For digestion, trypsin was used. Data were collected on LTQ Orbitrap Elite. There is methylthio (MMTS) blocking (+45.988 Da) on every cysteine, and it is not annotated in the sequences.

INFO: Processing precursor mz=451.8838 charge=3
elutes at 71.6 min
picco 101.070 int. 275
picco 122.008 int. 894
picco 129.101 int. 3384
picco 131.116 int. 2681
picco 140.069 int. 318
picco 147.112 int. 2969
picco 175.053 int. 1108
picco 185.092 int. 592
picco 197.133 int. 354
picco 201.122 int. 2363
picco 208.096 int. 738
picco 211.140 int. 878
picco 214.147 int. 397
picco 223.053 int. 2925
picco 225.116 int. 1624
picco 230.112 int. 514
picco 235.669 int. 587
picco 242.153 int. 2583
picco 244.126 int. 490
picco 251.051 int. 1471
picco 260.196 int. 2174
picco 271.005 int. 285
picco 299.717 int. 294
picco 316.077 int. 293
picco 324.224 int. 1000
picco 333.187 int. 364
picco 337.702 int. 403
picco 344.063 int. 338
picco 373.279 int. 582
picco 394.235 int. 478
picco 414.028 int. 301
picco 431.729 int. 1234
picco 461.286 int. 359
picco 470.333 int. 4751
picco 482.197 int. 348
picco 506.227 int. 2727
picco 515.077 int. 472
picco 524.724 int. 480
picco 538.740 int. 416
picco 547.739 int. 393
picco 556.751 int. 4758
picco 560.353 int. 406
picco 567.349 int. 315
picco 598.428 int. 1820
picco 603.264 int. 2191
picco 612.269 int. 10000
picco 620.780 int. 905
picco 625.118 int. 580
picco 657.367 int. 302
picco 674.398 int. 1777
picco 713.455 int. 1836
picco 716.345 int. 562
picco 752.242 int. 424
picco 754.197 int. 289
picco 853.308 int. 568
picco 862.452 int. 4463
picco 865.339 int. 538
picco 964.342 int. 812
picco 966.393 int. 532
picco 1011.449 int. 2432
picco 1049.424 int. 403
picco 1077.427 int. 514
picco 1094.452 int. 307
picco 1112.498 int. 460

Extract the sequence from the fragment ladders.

Since the precursor at m/z 451.8838 has charge 3+, its neutral mass is 1352.630 Da.

Beginning at water plus a proton (19.018), read the y ions from the C-terminus:
y1 147.112: +128.094 = K
y2 260.196: +113.084 = L/I
y3 373.279: +113.083 = L/I
y4 470.333: +97.054 = P
y5 598.428: +128.095 = K
y6 713.455: +115.027 = D
y7 862.452: +148.997 = C(+45.99)
y8 1011.449: +148.997 = C(+45.99)
y9 1112.498: +101.049 = T
Beyond the last y ion, up to the whole peptide (MH+): 241.14 = possibly L/I + Q (order not shown)

That gives {241.14}TCCDKPLLK; these steps do not settle the rest. I and L are not distinguished.

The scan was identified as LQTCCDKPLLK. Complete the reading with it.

LQ accounts for the 241.14 gap (calc. 241.143).
Peptide mass: 1352.632 Da (calculated).

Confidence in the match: 0.99
Ion assignments: 147.112 y1 +K; 260.196 y2 +L; 373.279 y3 +L; 470.333 y4 +P; 235.669 y4(2+); 598.428 y5 +K; 299.717 y5(2+); 713.455 y6 +D; 862.452 y7 +C; 431.729 y7(2+); 1011.449 y8 +C; 506.227 y8(2+); 1112.498 y9 +T; 556.751 y9(2+); 620.780 y10(2+) +Q; 1094.452 b9; 129.101 y1-18; 612.269 y10-17(2+); 964.342 b8-17; 1077.427 b9-17; 230.112 internal QT; 251.051 internal TC; 414.028 internal CCD; 515.077 internal TCCD; 101.070 immonium Q